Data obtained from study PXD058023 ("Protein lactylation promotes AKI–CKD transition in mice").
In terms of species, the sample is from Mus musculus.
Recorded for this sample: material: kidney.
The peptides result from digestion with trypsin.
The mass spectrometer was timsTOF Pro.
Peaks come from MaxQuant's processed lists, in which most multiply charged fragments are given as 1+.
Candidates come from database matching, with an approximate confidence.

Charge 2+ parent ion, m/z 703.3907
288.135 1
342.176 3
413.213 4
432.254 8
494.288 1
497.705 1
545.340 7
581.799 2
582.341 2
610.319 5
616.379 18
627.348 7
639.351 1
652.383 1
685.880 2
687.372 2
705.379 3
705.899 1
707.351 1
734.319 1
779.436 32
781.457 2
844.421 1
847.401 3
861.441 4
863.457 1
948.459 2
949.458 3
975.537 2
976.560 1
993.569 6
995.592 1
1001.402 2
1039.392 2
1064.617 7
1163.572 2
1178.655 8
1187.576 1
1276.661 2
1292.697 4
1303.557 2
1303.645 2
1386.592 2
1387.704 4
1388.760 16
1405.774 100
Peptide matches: {"LNNAK(+86.04)YAISVAR": 0.90}
PTMs: hydroxyisobutyrylation on K5 | Molecular formula: C62H104N18O19 | Precursor error: -4.0 ppm | Bonds covered: 8 of 11 | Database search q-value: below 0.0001 | Species: Mus musculus | Order not fixed by the main ion series: S9-R12
Fragment matches: 342.176: b3, 413.213: b4, 432.254: y4, 545.340: y5, 610.319: b5-NH3, 616.379: y6, 627.348: b5, 779.436: y7, 844.421: b7-NH3, 861.441: b7, 976.560: y8-NH3, 993.569: y8, 1064.617: y9, 1178.655: y10, 1292.697: y11, 1405.774: p